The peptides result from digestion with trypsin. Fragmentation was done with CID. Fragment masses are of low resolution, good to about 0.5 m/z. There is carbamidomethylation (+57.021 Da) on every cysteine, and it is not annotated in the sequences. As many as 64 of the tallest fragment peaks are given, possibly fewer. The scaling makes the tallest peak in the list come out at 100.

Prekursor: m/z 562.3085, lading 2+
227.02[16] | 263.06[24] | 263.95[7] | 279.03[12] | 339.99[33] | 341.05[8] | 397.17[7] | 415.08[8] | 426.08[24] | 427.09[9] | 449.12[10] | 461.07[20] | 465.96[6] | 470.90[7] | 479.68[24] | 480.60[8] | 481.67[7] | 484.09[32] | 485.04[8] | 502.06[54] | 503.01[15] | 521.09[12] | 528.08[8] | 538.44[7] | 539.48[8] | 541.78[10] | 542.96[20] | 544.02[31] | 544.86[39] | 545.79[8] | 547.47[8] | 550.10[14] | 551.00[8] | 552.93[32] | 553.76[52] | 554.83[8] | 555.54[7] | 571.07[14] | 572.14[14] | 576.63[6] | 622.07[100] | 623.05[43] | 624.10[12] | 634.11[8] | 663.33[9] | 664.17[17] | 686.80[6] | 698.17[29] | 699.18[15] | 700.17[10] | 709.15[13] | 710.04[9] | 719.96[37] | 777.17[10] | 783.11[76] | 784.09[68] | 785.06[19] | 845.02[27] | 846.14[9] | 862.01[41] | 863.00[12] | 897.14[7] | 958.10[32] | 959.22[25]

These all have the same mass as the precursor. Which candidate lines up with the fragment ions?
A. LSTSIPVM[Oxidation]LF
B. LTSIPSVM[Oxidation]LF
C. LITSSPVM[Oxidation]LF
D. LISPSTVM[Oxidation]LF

LITSSPVM[Oxidation]LF, candidate C. Matched fragment ions of the b and y series: 7 for A, 7 for B, 11 for C and 7 for D.

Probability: 98%
Explained peaks:
227.02	b2
279.03	y2
397.17	b4-H2O
415.08	b4
426.08	y3
427.09	y3+i
484.09	b5-H2O
485.04	b5-H2O+i
502.06	b5
503.01	b5+i
552.93	parent-H2O^2
622.07	y5
623.05	y5+i
698.17	b7
699.18	b7+i
709.15	y6
897.14	y8